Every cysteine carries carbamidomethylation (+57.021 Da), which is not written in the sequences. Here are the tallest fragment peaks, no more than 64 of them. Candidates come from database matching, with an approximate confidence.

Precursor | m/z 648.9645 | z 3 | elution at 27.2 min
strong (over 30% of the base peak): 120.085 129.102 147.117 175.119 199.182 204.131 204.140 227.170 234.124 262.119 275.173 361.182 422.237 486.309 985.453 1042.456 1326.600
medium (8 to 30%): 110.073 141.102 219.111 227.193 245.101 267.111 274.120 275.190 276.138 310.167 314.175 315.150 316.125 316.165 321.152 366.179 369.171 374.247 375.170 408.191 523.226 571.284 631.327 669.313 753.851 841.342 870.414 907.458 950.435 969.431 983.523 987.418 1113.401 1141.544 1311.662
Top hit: ICTPM(ox)GQVGDSCHPLTR (secure)
Modified residues: oxidation on M5; Elemental formula: C78H129N25O27S3; Theoretical neutral mass: 1943.8652 Da; Mass error: +3.3 ppm; Backbone bonds with an ion: 9 of 16; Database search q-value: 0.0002; Order not fixed by the main ion series: I1-C2, P4-M5, G6-Q7, S11-H13, P14-T16
Peak identities: y9 1042.456, y4 486.309, y1 175.119, y8 985.453, y12 1326.600, y10 1141.544, y10^2 571.284, Imm-H 110.073, b2 274.120, y7 870.414, b3 375.170

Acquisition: Source organism: Mus musculus. Digestion protease: trypsin. Spectra were acquired on TripleTOF 5600.